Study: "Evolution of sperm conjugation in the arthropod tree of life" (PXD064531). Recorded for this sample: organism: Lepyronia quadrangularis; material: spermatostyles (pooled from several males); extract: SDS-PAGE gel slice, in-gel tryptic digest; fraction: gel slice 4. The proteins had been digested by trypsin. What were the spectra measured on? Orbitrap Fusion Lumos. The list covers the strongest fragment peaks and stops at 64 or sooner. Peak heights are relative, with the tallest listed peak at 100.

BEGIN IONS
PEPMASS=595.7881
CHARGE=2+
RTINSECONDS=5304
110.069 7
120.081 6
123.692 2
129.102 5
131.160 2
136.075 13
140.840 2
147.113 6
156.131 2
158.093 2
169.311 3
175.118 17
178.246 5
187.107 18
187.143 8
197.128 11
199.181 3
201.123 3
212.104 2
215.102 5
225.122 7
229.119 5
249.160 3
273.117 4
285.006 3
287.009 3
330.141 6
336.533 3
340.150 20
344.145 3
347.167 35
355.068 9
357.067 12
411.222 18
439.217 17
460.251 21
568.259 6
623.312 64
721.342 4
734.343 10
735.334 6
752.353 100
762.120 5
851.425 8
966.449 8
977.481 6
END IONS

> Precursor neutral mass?
Computed: 1189.562 Da. Method: (m/z − 1.00728) × 2.

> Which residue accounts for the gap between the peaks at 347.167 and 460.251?
Measured gap 113.084 versus residue mass 113.084: a match to leucine or isoleucine (L/I).

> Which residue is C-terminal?
R = arginine.

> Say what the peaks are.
{"136.075": "immonium Y", "158.093": "y1-NH3", "175.118": "y1", "187.107": "int DV-CO", "197.128": "a2", "201.123": "int ID-CO", "215.102": "int DV", "225.122": "b2", "229.119": "int ID", "273.117": "y2-NH3", "330.141": "y3-NH3", "340.150": "b3", "344.145": "int DVE", "347.167": "y3", "411.222": "a4", "439.217": "b4", "460.251": "y4", "568.259": "b5", "623.312": "y5", "734.343": "y6-H2O", "735.334": "y6-NH3", "752.353": "y6", "851.425": "y7", "966.449": "y8"}

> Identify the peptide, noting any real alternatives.
  (-17.03)-QIDVEYIGDR (confidence 0.99)

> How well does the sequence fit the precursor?
Error in ppm: +0.1 (calculated m/z 595.7880).